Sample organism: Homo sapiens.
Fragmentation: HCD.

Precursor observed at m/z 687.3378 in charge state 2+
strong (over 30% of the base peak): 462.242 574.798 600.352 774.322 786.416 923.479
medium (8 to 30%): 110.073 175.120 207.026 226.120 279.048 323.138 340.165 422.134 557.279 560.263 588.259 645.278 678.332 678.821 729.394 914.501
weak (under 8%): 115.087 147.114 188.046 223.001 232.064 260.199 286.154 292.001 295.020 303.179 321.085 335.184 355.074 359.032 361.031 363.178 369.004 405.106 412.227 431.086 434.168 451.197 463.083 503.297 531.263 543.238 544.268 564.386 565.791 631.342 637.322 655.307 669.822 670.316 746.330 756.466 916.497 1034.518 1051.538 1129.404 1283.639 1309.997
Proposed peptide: (-17.03)-QNPQHGEPSLQR
Probability correct: 99%
Modifications: cyclisation to pyroglutamate on the N-terminus
Chemical formula: C57H88N20O20
Monoisotopic mass: 1372.6484 Da
Precursor error: +9.2 ppm
Share of listed intensity explained: 78%
Bonds covered: 9 of 11
From protein: Hepatocyte growth factor-like protein (MST1, P26927)
Residues: 543-554
Neutral mass: 1372.661 Da
Peak annotations:
110.073 H immonium
175.120 y(1)
226.120 internal PQ
286.154 y(2)-NH3
303.179 y(2)
323.138 b(3)
340.165 internal NPQ
363.178 internal PQH
434.168 b(4)-NH3
451.197 b(4)
462.242 y(8)²⁺
503.297 y(4)
560.263 a(5)
565.791 y(10)-H2O²⁺
574.798 y(10)²⁺
588.259 b(5)
600.352 y(5)
645.278 b(6)
678.332 precursor-H2O²⁺
678.821 precursor-NH3²⁺
729.394 y(6)
746.330 a(7)
774.322 b(7)
786.416 y(7)
923.479 y(8)
1034.518 y(9)-NH3
1051.538 y(9)